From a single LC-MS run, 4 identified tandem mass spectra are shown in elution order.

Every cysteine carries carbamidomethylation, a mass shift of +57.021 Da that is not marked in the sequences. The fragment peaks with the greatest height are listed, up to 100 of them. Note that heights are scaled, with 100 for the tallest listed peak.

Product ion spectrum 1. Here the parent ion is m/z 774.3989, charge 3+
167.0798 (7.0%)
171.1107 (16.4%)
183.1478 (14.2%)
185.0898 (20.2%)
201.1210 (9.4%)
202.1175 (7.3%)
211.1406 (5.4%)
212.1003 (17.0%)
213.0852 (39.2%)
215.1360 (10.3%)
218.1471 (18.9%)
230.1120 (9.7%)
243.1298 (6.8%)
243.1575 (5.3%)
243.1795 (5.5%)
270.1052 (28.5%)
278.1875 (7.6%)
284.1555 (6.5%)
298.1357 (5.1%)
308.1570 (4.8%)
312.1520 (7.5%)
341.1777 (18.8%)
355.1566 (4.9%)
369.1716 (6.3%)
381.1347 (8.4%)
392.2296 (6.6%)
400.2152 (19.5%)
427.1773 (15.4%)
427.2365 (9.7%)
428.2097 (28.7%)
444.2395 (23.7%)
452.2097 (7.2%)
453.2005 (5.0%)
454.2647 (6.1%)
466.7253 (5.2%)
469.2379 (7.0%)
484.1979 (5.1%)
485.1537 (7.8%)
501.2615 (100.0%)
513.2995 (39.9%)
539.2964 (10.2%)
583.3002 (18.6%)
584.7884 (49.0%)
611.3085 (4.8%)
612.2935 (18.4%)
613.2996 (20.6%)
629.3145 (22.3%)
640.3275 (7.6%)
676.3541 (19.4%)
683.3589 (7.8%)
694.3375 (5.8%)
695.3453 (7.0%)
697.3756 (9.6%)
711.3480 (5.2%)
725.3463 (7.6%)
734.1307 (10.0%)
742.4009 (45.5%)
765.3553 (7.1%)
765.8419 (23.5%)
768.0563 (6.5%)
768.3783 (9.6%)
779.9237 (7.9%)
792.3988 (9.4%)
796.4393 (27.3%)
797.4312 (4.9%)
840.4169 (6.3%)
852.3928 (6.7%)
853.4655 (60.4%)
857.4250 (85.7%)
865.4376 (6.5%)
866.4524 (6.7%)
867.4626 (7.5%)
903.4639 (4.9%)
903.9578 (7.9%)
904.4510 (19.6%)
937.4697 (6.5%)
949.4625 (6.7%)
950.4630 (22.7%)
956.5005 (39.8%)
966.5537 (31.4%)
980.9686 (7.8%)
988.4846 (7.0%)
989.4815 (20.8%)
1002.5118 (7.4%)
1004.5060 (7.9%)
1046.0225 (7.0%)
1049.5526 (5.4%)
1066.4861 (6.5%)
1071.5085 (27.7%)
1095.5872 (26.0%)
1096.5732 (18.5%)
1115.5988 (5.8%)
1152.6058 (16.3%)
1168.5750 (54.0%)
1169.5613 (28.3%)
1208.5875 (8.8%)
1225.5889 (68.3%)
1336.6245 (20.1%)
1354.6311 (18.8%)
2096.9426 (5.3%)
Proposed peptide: IKGDVPSVGLEGPDVDLQGPEAK picked at isotope +1 - 0.90
Modifications: none
Fragment assignments: 167.0798: int(PS-H2O); 171.1107: int(GL); 185.0898: int(PS); 201.1210: y2-NH3; 213.0852: int(PD); 215.1360: int(LE-CO); 218.1471: y2; 243.1298: int(LE); 270.1052: int(GPD); 284.1555: int(VPS); 298.1357: int(PEA); 312.1520: int(DVP); 341.1777: int(PSVG); 355.1566: int(GPEA); 369.1716: int(GDVP); 400.2152: int(KGDV); 427.1773: int(PDVD); 427.2365: b9++; 444.2395: y4; 501.2615: y5; 513.2995: b5; 539.2964: b11-H2O++; 583.3002: int(PSVGLE); 584.7884: y11++; 611.3085: y6-H2O; 612.2935: y6-NH3; 613.2996: y12++; 629.3145: y6; 697.3756: b7; 725.3463: y14-H2O++; 742.4009: y7; 768.0563: precursor-H2O+++; 768.3783: precursor-NH3+++; 796.4393: b8; 853.4655: b9; 857.4250: y8; 904.4510: y18++; 956.5005: y9; 966.5537: b10; 1071.5085: y10; 1095.5872: b11; 1152.6058: b12; 1168.5750: y11; 1225.5889: y12; 1336.6245: y13-H2O; 1354.6311: y13

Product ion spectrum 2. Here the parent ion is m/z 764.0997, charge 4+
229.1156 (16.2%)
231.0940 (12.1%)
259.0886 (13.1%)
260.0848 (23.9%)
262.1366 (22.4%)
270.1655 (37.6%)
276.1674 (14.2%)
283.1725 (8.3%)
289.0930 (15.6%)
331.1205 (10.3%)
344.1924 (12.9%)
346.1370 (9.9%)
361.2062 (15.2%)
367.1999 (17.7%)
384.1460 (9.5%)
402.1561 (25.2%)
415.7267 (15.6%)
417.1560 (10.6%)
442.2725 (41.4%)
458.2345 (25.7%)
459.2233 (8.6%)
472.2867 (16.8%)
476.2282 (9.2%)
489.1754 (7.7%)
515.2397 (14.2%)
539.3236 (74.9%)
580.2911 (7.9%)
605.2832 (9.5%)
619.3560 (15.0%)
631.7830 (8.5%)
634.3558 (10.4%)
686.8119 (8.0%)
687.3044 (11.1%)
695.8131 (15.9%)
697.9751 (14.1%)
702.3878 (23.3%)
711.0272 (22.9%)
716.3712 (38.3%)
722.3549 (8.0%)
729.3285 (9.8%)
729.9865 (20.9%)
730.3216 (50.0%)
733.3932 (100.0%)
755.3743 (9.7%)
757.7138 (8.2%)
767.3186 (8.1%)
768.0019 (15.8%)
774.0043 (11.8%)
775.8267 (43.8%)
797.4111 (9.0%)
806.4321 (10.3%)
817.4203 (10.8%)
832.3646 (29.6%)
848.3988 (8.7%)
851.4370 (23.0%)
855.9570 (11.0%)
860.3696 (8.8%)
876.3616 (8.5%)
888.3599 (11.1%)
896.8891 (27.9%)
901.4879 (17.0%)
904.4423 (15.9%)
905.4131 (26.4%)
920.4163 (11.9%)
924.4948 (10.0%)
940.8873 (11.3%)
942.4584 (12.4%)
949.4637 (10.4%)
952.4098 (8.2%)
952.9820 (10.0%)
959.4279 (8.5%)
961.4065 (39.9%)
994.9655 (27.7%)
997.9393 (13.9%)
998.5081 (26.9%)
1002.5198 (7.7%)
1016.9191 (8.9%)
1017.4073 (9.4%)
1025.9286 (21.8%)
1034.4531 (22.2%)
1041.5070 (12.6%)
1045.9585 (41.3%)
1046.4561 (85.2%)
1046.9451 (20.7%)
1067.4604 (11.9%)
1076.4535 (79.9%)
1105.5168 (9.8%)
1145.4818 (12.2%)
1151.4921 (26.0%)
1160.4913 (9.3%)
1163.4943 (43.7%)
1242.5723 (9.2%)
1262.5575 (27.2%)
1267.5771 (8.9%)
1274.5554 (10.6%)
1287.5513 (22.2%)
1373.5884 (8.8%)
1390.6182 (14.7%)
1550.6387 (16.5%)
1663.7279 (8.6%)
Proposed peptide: KFPVFNPATEEELCQVEEGDKEDVDK picked at isotope +1 - 0.90
Modifications: only the fixed ones
Fragment assignments: 229.1156: int(VE); 231.0940: int(TE); 259.0886: int(EE); 262.1366: y2; 276.1674: b2; 289.0930: int(CQ); 344.1924: int(FPV); 361.2062: y3; 367.1999: b6++; 415.7267: b7++; 458.2345: int(PVFN); 472.2867: b4; 476.2282: y4; 489.1754: int(TEEE); 619.3560: b5; 631.7830: y11++; 686.8119: b12-NH3++; 687.3044: y12-NH3++; 695.8131: y12++; 716.3712: b6-NH3; 733.3932: b6; 767.3186: y13-NH3++; 774.0043: y20+++; 775.8267: y13++; 832.3646: y14++; 848.3988: y7; 896.8891: y15++; 901.4879: b8; 905.4131: y8; 952.4098: y16-H2O++; 961.4065: y16++; 1002.5198: b9; 1016.9191: y17-H2O++; 1025.9286: y17++; 1034.4531: y9; 1067.4604: y18-H2O++; 1076.4535: y18++; 1145.4818: y10-H2O; 1151.4921: y20-H2O++; 1160.4913: y20++; 1163.4943: y10; 1262.5575: y11; 1373.5884: y12-NH3; 1390.6182: y12; 1550.6387: y13; 1663.7279: y14

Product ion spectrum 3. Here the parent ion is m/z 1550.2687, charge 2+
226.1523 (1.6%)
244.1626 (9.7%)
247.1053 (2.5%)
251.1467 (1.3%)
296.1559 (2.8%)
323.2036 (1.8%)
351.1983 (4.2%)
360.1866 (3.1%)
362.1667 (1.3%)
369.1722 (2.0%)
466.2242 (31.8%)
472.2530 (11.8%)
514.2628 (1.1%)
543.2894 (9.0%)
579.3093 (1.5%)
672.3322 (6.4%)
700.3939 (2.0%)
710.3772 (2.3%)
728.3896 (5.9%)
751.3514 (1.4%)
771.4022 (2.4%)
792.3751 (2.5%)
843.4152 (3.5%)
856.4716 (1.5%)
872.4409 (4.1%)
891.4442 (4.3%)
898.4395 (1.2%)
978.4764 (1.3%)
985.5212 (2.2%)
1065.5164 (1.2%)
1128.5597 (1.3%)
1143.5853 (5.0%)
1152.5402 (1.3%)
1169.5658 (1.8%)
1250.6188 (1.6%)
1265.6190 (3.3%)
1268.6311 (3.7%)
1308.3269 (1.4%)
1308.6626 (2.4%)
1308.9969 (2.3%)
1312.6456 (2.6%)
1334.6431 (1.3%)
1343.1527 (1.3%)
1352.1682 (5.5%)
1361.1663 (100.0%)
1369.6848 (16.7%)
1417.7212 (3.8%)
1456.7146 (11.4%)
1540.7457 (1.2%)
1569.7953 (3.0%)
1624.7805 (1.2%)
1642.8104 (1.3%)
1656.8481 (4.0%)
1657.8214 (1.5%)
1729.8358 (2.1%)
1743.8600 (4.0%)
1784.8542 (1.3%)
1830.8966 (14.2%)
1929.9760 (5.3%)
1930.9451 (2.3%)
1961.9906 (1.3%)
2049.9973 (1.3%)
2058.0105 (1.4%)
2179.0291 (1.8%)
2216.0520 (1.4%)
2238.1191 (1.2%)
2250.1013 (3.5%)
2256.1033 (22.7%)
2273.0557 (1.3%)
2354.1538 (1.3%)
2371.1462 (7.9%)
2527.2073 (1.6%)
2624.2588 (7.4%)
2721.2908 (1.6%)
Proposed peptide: YTLPPGVDPTQVSSSLSPEGTLTVEAPMPK picked at isotope +1 - 0.90
Modifications: none
Fragment assignments: 226.1523: y2-H2O; 244.1626: y2; 247.1053: b2-H2O; 351.1983: int(PPGV); 360.1866: b3-H2O; 369.1722: int(PGVD); 466.2242: int(PPGVD); 472.2530: y4; 543.2894: y5; 672.3322: y6; 700.3939: a7; 710.3772: b7-H2O; 728.3896: b7; 771.4022: y7; 843.4152: b8; 872.4409: y8; 985.5212: y9; 1128.5597: y22++; 1143.5853: y11; 1152.5402: b11-NH3; 1169.5658: b11; 1250.6188: b12-H2O; 1268.6311: b12; 1312.6456: y26++; 1352.1682: y27-H2O++; 1361.1663: y27++; 1369.6848: y13; 1417.7212: y28++; 1456.7146: y14; 1540.7457: precursor-H2O++; 1569.7953: y15; 1624.7805: b16-H2O; 1642.8104: b16; 1656.8481: y16; 1729.8358: b17; 1743.8600: y17; 1830.8966: y18; 1929.9760: y19; 2058.0105: y20; 2238.1191: y22-H2O; 2256.1033: y22; 2371.1462: y23; 2527.2073: y25; 2624.2588: y26; 2721.2908: y27

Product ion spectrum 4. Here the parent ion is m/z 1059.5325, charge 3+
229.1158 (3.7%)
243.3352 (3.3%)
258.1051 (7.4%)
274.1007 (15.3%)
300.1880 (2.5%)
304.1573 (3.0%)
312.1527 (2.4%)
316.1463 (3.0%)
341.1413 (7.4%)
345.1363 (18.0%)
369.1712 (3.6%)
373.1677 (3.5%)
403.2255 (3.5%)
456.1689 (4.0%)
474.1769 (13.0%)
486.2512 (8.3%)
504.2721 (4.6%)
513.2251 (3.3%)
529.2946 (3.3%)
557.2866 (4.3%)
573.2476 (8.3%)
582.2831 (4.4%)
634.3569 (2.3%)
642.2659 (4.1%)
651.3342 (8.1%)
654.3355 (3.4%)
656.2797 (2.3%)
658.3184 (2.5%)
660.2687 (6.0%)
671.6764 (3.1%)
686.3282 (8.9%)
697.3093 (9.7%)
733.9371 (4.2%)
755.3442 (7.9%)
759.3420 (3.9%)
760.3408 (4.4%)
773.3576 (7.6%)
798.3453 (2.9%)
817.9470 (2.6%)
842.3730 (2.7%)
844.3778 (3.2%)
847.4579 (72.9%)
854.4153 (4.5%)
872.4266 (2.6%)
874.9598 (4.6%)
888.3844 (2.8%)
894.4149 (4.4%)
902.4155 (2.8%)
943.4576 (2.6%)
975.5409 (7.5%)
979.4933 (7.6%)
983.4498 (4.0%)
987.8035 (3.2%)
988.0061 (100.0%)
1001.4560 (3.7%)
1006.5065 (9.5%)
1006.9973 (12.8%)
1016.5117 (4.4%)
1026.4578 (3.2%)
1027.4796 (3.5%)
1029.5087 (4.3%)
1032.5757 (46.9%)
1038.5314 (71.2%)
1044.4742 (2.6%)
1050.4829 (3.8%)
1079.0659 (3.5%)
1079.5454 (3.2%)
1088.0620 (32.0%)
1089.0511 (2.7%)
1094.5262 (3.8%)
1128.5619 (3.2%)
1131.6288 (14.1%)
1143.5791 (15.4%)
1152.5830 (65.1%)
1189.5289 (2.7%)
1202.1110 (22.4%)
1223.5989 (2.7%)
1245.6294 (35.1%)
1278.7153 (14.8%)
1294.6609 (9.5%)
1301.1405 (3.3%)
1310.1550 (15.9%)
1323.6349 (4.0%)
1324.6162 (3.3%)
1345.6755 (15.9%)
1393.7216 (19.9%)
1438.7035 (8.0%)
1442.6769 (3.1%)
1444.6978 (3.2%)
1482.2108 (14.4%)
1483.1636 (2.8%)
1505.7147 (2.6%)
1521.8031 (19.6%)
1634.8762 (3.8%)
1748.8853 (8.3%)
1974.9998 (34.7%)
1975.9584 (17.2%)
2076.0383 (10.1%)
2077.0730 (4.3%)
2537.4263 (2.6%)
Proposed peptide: IVSGEAESVEVTPENLQDFVGKPVFTVER picked at isotope +1 - 0.90
Modifications: none
Fragment assignments: 229.1158: int(VE); 258.1051: int(GEA); 274.1007: int(SGE); 300.1880: b3; 304.1573: y2; 316.1463: int(ESV); 341.1413: int(PEN); 345.1363: int(SGEA); 373.1677: int(VSGE); 403.2255: y3; 486.2512: b5; 504.2721: y4; 529.2946: a6; 557.2866: b6; 582.2831: int(PENLQ); 651.3342: y5; 686.3282: b7; 697.3093: int(PENLQD); 755.3442: b8-H2O; 773.3576: b8; 817.9470: y14++; 847.4579: y7; 854.4153: b9-H2O; 872.4266: b9; 874.9598: y15++; 975.5409: y8; 979.4933: y17-NH3++; 983.4498: b10-H2O; 988.0061: y17++; 1001.4560: b10; 1032.5757: y9; 1038.5314: y18++; 1079.0659: y19-H2O++; 1079.5454: y19-NH3++; 1088.0620: y19++; 1131.6288: y10; 1143.5791: y20-H2O++; 1152.5830: y20++; 1202.1110: y21++; 1245.6294: y22++; 1278.7153: y11; 1301.1405: y23-H2O++; 1310.1550: y23++; 1345.6755: y24++; 1393.7216: y12; 1438.7035: y26++; 1482.2108: y27++; 1521.8031: y13; 1634.8762: y14; 1974.9998: y17; 2076.0383: y18

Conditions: The biological source of the sample is Homo sapiens. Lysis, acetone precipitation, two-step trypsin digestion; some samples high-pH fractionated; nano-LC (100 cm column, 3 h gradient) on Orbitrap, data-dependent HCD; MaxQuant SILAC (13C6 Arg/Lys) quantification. Sample details: strain: HCA2-hTert; material: primary fibroblasts; genotype: wild type; treatment: heavy SILAC labeling (13C6 Arg, 13C6 Lys); time: 4 days of labeling; medium: SILAC MEM with 15% dialyzed FBS; setting: confluent quiescent culture; fraction: 5. Protease: trypsin. The data were collected using HCD fragmentation.